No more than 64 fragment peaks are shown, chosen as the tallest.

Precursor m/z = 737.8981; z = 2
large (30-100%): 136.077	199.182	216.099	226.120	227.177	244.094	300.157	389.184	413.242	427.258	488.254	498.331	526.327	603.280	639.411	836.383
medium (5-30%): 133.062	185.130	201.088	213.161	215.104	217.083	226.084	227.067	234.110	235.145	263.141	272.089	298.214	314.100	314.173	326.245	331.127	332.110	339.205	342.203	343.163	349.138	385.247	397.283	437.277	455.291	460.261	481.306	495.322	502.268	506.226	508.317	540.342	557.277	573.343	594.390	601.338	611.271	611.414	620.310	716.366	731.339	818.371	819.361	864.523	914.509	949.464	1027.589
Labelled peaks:
y7: 836.383
b5: 526.327
internal-LAEV: 413.242
internal-PQYVD: 603.280
internal-PQY: 389.184
internal-PQ: 226.120
internal-DQ: 244.094
internal-PQYV: 488.254
b6: 639.411
internal-AEV: 300.157
b2: 227.177
immonium Y: 136.077
a2: 199.182
b4: 427.258
a5: 498.331
y2-H2O: 216.099
b8: 864.523
y2-NH3: 217.083
internal-LAE: 314.173
y3-NH3: 332.110
internal-PQYVDQ: 731.339
y3: 349.138
y2: 234.110
b9: 1027.589
y7-H2O: 818.371
y7-NH3: 819.361
internal-AE: 201.088
y8: 949.464
b3: 298.214
y5: 611.271
y3-H2O: 331.127
internal-LPQY: 502.268
a6: 611.414
internal-YV: 263.141
internal-VL: 213.161
internal-VDQ: 343.163
internal-LA: 185.130
b5-H2O: 508.317
internal-EVL: 342.203
internal-YV-CO: 235.145
internal-QYVD: 506.226
internal-VD: 215.104
internal-LPQ: 339.205
Ranking:
  ILAEVLPQYVDQS	almost certain
Mods: none
Molecular formula: C67H107N15O22
Monoisotopic mass: 1473.7715 Da
Matched intensity: 85%
From protein: Aldehyde dehydrogenase family 3 member B1 (ALDH3B1, P43353)
Residues: 149-161
Observed mass: 1473.782 Da
Residues whose order the peaks leave open: P7-Q8, Q12-S13

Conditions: Sample: Homo sapiens. These are HCD spectra.